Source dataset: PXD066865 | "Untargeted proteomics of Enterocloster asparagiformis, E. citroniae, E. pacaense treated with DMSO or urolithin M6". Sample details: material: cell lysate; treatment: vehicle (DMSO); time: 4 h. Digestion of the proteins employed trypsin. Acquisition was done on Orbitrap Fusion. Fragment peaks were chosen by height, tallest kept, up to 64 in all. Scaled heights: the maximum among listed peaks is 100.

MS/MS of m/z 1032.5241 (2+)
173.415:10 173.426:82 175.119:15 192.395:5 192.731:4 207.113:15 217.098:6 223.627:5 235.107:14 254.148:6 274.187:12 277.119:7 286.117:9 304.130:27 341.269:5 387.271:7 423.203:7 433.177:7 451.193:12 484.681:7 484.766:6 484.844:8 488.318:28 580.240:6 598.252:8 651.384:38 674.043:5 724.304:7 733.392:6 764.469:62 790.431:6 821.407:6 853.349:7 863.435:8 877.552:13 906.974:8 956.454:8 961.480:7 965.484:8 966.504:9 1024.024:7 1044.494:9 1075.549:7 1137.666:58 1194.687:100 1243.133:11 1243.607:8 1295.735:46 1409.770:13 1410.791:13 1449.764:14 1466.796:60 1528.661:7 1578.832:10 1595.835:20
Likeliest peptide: FSSFEGNTGPYILYTIVR
Probability: 0.99
Modifications: none | Chemical formula: C97H142N22O28 | Precursor mass error: -1.3 ppm | Share of listed intensity explained: 65% | From protein: arginine--tRNA ligase (CLOSTASPAR_03633, C0D2Z3) | Position in protein: 115-132 | Organism: [Clostridium] asparagiforme | Order not shown by the fragments: F1-S2, S3-F4, P10-Y11
Assigned peaks:
173.415 10 ?
173.426 82 ?
175.119 15 y_1
192.395 5 ?
192.731 4 ?
207.113 15 a_2
217.098 6 b_2-18
223.627 5 ?
235.107 14 b_2
254.148 6 ?
274.187 12 y_2
277.119 7 int(FE)
286.117 9 ?
304.130 27 b_3-18
341.269 5 ?
387.271 7 y_3
423.203 7 ?
433.177 7 ?
451.193 12 b_4-18
484.681 7 ?
484.766 6 ?
484.844 8 ?
488.318 28 y_4
580.240 6 b_5-18
598.252 8 b_5
651.384 38 y_5
674.043 5 ?
724.304 7 ?
733.392 6 ?
764.469 62 y_6
790.431 6 ?
821.407 6 ?
853.349 7 ?
863.435 8 ?
877.552 13 y_7
906.974 8 ?
956.454 8 ?
961.480 7 ?
965.484 8 ?
966.504 9 ?
1024.024 7 ?
1044.494 9 ?
1075.549 7 ?
1137.666 58 y_9
1194.687 100 y_10
1243.133 11 ?
1243.607 8 ?
1295.735 46 y_11
1409.770 13 y_12
1410.791 13 ?
1449.764 14 y_13-17
1466.796 60 y_13
1528.661 7 ?
1578.832 10 ?
1595.835 20 y_14